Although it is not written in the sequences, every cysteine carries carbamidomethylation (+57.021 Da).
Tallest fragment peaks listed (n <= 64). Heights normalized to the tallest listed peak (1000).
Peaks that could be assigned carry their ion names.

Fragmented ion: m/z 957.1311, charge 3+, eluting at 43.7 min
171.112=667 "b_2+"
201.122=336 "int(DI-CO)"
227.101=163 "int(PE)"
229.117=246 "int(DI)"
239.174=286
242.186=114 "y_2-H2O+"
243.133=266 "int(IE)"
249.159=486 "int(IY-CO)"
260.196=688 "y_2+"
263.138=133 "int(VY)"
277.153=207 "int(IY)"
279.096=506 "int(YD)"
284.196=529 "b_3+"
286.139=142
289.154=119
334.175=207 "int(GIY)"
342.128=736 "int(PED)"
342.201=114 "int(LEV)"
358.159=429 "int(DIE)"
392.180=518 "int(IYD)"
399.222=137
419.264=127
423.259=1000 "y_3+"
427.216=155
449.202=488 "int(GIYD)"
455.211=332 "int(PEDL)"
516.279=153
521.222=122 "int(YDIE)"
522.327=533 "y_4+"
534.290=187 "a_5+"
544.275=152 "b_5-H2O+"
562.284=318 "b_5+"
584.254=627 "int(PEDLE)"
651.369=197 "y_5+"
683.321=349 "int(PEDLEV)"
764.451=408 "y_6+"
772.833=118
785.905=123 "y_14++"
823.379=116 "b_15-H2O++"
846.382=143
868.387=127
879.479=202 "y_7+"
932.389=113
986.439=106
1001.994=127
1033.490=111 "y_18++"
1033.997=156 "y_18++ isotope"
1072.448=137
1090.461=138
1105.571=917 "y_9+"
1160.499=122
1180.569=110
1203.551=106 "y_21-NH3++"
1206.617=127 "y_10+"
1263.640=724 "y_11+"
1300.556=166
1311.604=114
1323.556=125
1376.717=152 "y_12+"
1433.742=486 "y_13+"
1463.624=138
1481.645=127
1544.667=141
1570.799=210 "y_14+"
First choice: IGIYDIEFSNM[Oxidation]HGIGTPEDLEVYLK
Probability correct: 0.99
Modified residues: oxidation on M11; Chemical formula: C130H197N29O42S; Theoretical neutral mass: 2868.3892 Da; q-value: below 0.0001; Residues whose order the peaks leave open: I1-G2, Y4-D5, I6-E7, F8-M11, P17-E18, L24-K25

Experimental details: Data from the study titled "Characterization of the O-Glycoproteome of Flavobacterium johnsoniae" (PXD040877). Sample organism: Flavobacterium johnsoniae UW101. Sample conditions: strain: UW101; material: soluble fraction; extract: SDS-PAGE gel bands, trypsin digest. Digestion enzyme: trypsin. Mass spectrometer used: Orbitrap Fusion Lumos.